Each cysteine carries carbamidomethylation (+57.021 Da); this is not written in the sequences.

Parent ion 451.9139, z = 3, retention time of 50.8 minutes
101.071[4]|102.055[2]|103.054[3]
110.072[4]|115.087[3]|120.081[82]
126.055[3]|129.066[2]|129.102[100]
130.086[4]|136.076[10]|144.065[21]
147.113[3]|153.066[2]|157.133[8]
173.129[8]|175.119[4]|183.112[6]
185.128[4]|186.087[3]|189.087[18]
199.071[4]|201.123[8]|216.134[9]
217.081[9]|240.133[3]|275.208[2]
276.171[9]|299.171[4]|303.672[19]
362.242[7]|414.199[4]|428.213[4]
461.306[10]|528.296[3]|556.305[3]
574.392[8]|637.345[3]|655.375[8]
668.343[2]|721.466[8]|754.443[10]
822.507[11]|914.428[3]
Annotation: {"imm. F": 120.081, "y1-H2O": 129.102, "y1-NH3": 130.086, "y1": 147.113, "a2": 189.087, "b2-H2O": 199.071, "b2": 217.081, "y2": 275.208, "y3": 362.242, "y4": 461.306, "y5": 574.392, "y6": 721.466, "y7": 822.507}
Top candidate: DTDTVTFLVSKK, near certain, 99%
PTMs: none | Calculated mass: 1352.7187 Da | Precursor error: +0.8 ppm | Share of listed intensity explained: 60% | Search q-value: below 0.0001 | Species: Streptococcus mutans | Observed mass: 1352.720 Da | Residues whose order the peaks leave open: D1-T2, D3-V5

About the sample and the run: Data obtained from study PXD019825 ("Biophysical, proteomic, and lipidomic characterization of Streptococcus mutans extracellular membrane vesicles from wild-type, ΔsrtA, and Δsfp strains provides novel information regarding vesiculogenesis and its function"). Taxonomy: Streptococcus mutans serotype C. Digestion of the proteins employed trypsin. What were the spectra measured on? Q Exactive HF.